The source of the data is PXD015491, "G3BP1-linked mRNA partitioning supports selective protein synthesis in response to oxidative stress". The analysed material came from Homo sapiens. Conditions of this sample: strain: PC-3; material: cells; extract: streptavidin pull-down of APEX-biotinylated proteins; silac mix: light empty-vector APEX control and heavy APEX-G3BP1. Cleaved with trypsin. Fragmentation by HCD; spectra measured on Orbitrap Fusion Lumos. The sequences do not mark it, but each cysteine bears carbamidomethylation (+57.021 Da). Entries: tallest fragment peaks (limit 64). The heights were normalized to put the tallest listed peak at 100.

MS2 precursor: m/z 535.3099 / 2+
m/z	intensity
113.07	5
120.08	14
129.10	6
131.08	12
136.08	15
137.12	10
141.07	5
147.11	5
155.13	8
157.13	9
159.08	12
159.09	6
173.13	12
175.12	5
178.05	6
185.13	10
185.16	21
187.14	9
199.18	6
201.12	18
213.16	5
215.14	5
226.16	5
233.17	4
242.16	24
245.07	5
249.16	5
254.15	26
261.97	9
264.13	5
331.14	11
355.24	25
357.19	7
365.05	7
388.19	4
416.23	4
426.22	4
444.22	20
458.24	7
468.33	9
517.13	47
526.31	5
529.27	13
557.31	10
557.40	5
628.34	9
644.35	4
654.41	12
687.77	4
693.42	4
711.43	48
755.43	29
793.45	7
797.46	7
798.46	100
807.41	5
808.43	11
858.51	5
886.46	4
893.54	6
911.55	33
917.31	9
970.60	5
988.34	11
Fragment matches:
- a2, 131.08
- y1-H2O, 137.12
- b2-H2O, 141.07
- y1, 155.13
- b2, 159.08
- immonium W, 159.09
- int LS-CO, 173.13
- int TL-CO, 187.14
- int LS, 201.12
- int TL, 215.14
- y2, 242.16
- b3-H2O, 254.15
- int SGW, 331.14
- y3, 355.24
- int GWI, 357.19
- int LSGW, 444.22
- y4, 468.33
- parent-H2O++, 526.31
- y5, 654.41
- y6-H2O, 693.42
- y6, 711.43
- y7, 798.46
- y8-H2O, 893.54
- y8, 911.55
Proposed peptide: GTLSGWILSK(+8.01)
Posterior probability: 99%
PTMs: a heavy SILAC label on K10
Elemental formula: C43[13C]6H80N10[15N]2O14
Calculated mass: 1068.6059 Da
Share of listed intensity explained: 55%
Cleavages seen: 8 of 9
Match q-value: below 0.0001
Species: Homo sapiens
Neutral mass: 1068.605 Da